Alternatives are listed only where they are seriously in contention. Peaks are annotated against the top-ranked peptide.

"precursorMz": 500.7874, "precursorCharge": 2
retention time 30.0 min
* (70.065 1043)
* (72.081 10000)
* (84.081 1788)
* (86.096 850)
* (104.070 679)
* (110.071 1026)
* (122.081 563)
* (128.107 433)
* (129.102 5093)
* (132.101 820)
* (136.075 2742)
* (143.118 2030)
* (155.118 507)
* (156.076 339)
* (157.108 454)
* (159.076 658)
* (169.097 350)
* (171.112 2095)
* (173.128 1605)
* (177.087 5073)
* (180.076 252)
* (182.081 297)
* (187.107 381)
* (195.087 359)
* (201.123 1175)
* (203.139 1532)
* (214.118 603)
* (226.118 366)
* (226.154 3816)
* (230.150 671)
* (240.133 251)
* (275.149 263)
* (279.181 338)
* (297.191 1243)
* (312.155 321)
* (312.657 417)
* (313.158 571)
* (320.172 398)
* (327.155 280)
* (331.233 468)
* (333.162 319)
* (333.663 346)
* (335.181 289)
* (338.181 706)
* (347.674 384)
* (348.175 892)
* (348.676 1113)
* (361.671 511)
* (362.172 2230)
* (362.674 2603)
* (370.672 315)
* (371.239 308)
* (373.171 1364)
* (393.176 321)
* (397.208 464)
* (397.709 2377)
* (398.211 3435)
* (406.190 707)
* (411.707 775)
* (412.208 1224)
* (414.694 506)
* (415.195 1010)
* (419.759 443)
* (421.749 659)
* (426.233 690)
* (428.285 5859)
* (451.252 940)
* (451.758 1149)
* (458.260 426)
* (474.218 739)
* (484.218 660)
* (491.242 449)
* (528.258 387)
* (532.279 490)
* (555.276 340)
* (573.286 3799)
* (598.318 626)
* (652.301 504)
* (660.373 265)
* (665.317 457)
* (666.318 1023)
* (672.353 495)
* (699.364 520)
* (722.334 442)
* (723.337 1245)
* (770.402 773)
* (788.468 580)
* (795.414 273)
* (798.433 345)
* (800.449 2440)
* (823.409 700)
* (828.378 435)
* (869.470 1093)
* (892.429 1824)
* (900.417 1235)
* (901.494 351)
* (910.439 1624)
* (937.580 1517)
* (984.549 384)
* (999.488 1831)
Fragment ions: 132.101 y1; 203.139 y2; 331.233 y3; 428.285 y4; 672.353 y6; 800.449 y7; 901.494 y8; 451.252 y8^2+; 201.123 b2; 458.260 b4; 573.286 b5; 798.433 b7; 869.470 b8; 555.276 b5-18; 426.233 b8-18^2+; 173.128 a2; 297.191 internal PKA; 373.171 internal KED; 474.218 internal TKED; 70.065 imm(P); 72.081 imm(V); 84.081 imm(K-17); 86.096 imm(L/I)
Possible identities:
1. VTKEDPKAL [0.99]
Modified residues: none
Formula: C44H77N11O15
Error: +0.2 ppm
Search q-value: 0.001
Species: Homo sapiens
Measured neutral mass: 999.560 Da

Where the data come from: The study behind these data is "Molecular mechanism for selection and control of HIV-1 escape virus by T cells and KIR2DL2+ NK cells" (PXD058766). Species in the dataset: Homo sapiens and Human immunodeficiency virus 1. Sample details: strain: CD4.221-C*12:02; material: B lymphoblastoid cells; treatment: HIV-1 NL4-3 infection; genotype: virus wild type; time: 3 days post infection; extract: HLA class I peptides (W6/32 immunoprecipitation); fraction: even fraction pool. These peptides were analyzed without prior protease digestion. The mass spectrometer used for acquisition was Q Exactive HF.